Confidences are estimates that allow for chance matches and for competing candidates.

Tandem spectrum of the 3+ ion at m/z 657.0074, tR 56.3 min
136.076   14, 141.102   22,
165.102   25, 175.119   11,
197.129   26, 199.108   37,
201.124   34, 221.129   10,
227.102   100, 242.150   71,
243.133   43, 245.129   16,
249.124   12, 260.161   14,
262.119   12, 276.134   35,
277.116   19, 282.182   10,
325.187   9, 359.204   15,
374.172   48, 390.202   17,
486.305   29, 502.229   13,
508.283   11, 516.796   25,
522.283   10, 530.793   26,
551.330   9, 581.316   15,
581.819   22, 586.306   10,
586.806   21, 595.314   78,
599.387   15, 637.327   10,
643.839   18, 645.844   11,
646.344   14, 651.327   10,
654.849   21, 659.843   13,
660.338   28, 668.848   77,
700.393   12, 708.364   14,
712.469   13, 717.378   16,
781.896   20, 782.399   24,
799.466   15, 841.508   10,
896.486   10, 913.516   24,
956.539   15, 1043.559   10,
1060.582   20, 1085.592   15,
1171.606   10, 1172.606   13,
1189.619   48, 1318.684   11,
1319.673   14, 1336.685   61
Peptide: (cam)-KLTGKDVNFEFPEFQL, weak, 45%; or K(cam)LTGKDVNFEFPEFQL, very weak, 20%; or none of these, very weak, 35%
Too few site-determining ions to place the modification firmly.
Precursor neutral mass: 1968.000 Da
Marked peaks (best match):
136.076   14 [n/a], 141.102   22 [b2-H2O++],
165.102   25 [n/a], 175.119   11 [n/a],
197.129   26 [n/a], 199.108   37 [internal-PE-CO],
201.124   34 [n/a], 221.129   10 [n/a],
227.102   100 [internal-PE], 242.150   71 [y2-H2O],
243.133   43 [y2-NH3], 245.129   16 [internal-FP],
249.124   12 [internal-FE-CO], 260.161   14 [y2],
262.119   12 [internal-NF], 276.134   35 [internal-FQ],
277.116   19 [internal-FE], 282.182   10 [b2-NH3],
325.187   9 [n/a], 359.204   15 [n/a],
374.172   48 [internal-EFP], 390.202   17 [y3-NH3],
486.305   29 [n/a], 502.229   13 [internal-PEFQ],
508.283   11 [n/a], 516.796   25 [n/a],
522.283   10 [b9-NH3++], 530.793   26 [b9++],
551.330   9 [n/a], 581.316   15 [n/a],
581.819   22 [n/a], 586.306   10 [b10-H2O++],
586.806   21 [b10-NH3++], 595.314   78 [b10++],
599.387   15 [n/a], 637.327   10 [n/a],
643.839   18 [n/a], 645.844   11 [n/a],
646.344   14 [n/a], 651.327   10 [p-NH3+++],
654.849   21 [n/a], 659.843   13 [b11-H2O++],
660.338   28 [b11-NH3++], 668.848   77 [b11++],
700.393   12 [b6], 708.364   14 [b12-H2O++],
712.469   13 [n/a], 717.378   16 [b12++],
781.896   20 [b13++], 782.399   24 [b13++ M+1],
799.466   15 [b7], 841.508   10 [n/a],
896.486   10 [b8-NH3], 913.516   24 [b8],
956.539   15 [n/a], 1043.559   10 [b9-NH3],
1060.582   20 [b9], 1085.592   15 [n/a],
1171.606   10 [b10-H2O], 1172.606   13 [b10-NH3],
1189.619   48 [b10], 1318.684   11 [b11-H2O],
1319.673   14 [b11-NH3], 1336.685   61 [b11]

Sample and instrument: organism=Homo sapiens. Experimental condition: strain: HEK293T; material: cells; treatment: paclitaxel (mitotic arrest); time: mitosis; medium: DMEM with 10% fetal bovine serum; extract: anti-FLAG immunoprecipitation, in-gel digest. The protease here was trypsin. The instrument was Q Exactive HF, and the fragmentation method was HCD.